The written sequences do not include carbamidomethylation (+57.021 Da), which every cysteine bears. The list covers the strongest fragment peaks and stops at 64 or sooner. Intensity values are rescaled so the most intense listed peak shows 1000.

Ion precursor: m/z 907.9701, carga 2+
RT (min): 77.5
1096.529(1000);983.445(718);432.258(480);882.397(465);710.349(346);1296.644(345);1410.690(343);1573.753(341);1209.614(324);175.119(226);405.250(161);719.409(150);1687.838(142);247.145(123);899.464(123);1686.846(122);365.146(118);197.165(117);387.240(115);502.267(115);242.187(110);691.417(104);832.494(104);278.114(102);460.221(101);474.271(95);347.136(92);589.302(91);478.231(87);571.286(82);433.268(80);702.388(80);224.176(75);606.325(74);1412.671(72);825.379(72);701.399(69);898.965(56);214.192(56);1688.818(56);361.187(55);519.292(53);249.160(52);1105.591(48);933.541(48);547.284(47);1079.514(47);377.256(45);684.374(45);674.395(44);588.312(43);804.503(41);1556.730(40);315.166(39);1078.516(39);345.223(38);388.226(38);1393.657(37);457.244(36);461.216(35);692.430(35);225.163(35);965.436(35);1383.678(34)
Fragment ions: 175.119 [y1], 345.223 [y3], 432.258 [y4], 547.284 [y5], 710.349 [y6], 825.379 [y7], 882.397 [y8], 983.445 [y9], 1096.529 [y10], 1209.614 [y11], 1296.644 [y12], 1410.690 [y13], 1573.753 [y14], 1686.846 [y15], 242.187 [b2], 405.250 [b3], 519.292 [b4], 606.325 [b5], 719.409 [b6], 832.494 [b7], 933.541 [b8], 1105.591 [b10], 1383.678 [b12], 965.436 [y9-H2O], 1078.516 [y10-H2O], 1393.657 [y13-NH3], 1556.730 [y14-NH3], 224.176 [b2-H2O], 225.163 [b2-NH3], 387.240 [b3-H2O], 388.226 [b3-NH3], 502.267 [b4-NH3], 588.312 [b5-H2O], 589.302 [b5-NH3], 701.399 [b6-H2O], 702.388 [b6-NH3], 214.192 [a2], 377.256 [a3], 691.417 [a6], 804.503 [a7], 898.965 [precursor-H2O++], 899.464 [precursor-NH3++], 278.114 [int. YN], 315.166 [int. NSI], 347.136 [int. YNS-H2O], 365.146 [int. YNS], 478.231 [int. LYNS], 1079.514 [y10-H2O 13C], 1687.838 [y15 13C]
Leading candidate: KLYNSILTGDYDSAVR 0.99
Chemical formula: C80H127N21O27
Theoretical neutral mass: 1813.9210 Da
Error: +2.5 ppm
Matched intensity: 88%
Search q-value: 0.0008
Neutral mass: 1813.926 Da
Order taken from the database: A14-V15

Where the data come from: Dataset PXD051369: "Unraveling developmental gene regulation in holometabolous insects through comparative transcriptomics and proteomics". Material from Bombyx mori was analysed. Sample details: material: whole animal; time: egg, freshly laid (white); stage: egg. Protease for the digest: trypsin. Instrument and fragmentation method: Orbitrap Exploris 480, HCD.